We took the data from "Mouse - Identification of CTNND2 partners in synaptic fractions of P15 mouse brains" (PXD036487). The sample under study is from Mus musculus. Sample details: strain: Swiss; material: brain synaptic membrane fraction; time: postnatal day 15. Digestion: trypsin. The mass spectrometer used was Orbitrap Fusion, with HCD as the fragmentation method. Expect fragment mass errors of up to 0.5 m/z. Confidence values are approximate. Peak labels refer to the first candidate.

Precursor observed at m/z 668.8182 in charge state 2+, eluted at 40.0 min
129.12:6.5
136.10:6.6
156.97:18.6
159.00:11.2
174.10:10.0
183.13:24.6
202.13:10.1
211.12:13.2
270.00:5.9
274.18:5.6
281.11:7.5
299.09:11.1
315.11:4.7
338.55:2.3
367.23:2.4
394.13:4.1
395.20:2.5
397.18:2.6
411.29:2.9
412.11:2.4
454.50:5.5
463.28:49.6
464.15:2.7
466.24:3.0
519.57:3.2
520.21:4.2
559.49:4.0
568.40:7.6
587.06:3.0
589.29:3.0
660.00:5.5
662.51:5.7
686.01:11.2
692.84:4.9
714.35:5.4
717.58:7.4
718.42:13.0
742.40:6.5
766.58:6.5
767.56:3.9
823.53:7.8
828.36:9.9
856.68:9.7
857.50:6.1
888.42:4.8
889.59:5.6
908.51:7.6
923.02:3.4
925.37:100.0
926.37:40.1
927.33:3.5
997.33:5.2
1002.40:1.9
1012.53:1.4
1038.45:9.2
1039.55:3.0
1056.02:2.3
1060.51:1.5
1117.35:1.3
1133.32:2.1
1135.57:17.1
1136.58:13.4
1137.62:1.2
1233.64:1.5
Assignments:
m/z 714.35: y6
m/z 828.36: y7
m/z 925.37: y8
m/z 463.28: y8^2
m/z 1038.45: y9
m/z 1135.57: y10
m/z 568.40: y10^2
m/z 202.13: b2
m/z 299.09: b3
m/z 156.97: y1-H2O
m/z 281.11: b3-H2O
m/z 394.13: b4-H2O
m/z 174.10: a2
m/z 136.10: immonium Y
m/z 926.37: y8+i
m/z 1039.55: y9+i
m/z 1136.58: y10+i
Shortlist:
#1 NSPLPNCTYATR (fairly confident)
PTMs: none
Formula: C56H89N17O19S
Monoisotopic mass: 1335.6241 Da
Mass error: -1.7 ppm
Share of listed intensity explained: 57%
From protein: Tight junction-associated protein 1 (Tjap1, Q9DCD5)